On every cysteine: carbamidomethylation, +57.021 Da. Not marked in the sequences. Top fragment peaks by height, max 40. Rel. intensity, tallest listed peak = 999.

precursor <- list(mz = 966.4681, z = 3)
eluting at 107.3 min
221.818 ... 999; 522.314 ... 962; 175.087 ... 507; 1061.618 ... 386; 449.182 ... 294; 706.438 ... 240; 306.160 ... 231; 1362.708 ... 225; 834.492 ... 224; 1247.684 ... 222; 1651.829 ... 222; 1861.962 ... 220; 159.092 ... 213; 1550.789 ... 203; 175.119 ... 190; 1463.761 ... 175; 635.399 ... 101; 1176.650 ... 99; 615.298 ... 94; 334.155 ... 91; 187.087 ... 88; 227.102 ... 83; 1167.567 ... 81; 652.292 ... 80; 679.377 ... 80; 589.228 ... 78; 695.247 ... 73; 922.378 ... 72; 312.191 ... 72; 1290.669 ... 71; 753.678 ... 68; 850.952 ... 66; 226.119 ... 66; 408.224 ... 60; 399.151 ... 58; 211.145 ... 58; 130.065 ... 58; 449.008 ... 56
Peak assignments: 175.119 -> y1, 522.314 -> y4, 635.399 -> y5, 706.438 -> y6, 834.492 -> y7, 1061.618 -> y10, 1176.650 -> y11, 1247.684 -> y12, 1362.708 -> y13, 1463.761 -> y14, 1550.789 -> y15, 1651.829 -> y16, 1861.962 -> y18, 334.155 -> b2, 449.182 -> b3, 695.247 -> b5, 922.378 -> b7, 306.160 -> a2, 211.145 -> internal-PL, 312.191 -> internal-PLT, 615.298 -> internal-PLTSTD, 159.092 -> imm. W
Proposed peptide: FWDMDNINPLTSTDADGGLQALPHLR [99%]
Modifications: none; Molecular formula: C127H193N35O41S; Calculated monoisotopic mass: 2896.3814 Da; Matched intensity: 65%; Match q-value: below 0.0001; Source protein: Vegetative incompatibility protein HET-E-1 (KK1_010525, A0A151TW60); Residues: 612-637; Organism: Cajanus cajan; Order not shown by the fragments: F1-W2, M4-D5, N6-I7, P9-L10, G17-L19, P23-L25

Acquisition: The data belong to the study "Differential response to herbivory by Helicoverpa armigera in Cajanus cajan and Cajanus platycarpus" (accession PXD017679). Organism: Cajanus cajan. The sample: material: leaf. enzyme=trypsin. The data come from Q Exactive HF.